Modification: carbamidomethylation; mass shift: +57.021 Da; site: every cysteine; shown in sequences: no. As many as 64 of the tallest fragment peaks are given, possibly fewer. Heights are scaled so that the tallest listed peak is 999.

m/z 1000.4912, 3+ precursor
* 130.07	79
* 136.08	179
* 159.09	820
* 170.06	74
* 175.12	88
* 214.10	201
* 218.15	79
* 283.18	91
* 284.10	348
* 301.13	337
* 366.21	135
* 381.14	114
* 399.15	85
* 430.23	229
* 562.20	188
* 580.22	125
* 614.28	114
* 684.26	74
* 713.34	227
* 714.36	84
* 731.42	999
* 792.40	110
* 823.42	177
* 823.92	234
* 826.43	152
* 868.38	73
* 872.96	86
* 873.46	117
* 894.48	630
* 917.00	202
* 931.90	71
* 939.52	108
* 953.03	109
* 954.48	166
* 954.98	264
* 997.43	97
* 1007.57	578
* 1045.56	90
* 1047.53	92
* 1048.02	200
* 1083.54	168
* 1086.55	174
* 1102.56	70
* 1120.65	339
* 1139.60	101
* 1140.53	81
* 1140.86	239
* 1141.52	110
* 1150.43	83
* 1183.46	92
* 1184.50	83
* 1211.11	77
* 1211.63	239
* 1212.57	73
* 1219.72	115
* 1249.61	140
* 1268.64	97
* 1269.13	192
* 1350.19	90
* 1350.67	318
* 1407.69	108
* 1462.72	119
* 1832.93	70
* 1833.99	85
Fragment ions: 175.12 y1 +R | 731.42 y6 | 366.21 y6^2 | 894.48 y7 +Y | 1007.57 y8 +L | 1120.65 y9 +I | 1219.72 y10 +V | 917.00 y16^2 | 1211.11 y23^2 | 1268.64 y24^2 +D | 301.13 b2 +WN | 284.10 b2-NH3 | 931.90 b18-NH3^2 | 283.18 internal PGK | 614.28 internal PGKDSE | 136.08 imm Y | 159.09 imm W | 1269.13 y24^2 isotope
Proposed peptide: WNYDGSSTGQAPGKDSEVILYPQAIFR
Confidence: 0.90
Mods: none
Monoisotopic mass: 2998.4461 Da
Share of listed intensity explained: 47%
Cleavages seen: 10 of 26
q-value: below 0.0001
Residues whose order the peaks leave open: W1-N2, G5-A11, P12-E17, P22-F26

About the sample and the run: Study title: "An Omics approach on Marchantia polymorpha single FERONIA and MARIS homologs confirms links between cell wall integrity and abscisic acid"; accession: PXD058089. The sample comes from Marchantia polymorpha. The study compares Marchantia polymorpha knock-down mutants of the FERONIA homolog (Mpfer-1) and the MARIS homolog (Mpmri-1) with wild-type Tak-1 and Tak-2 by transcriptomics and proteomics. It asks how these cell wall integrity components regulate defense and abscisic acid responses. Experimental condition: run type: fraction series; material: thallus with rhizoids; pooled conditions: Tak-1, Tak-2, Mpfer-1, Mpmri-1; extract: strong cation exchange fractionation; fraction: SCX fraction 8. The digestion used trypsin. Mass spectrometer: Q Exactive Plus. Fragmentation method: HCD.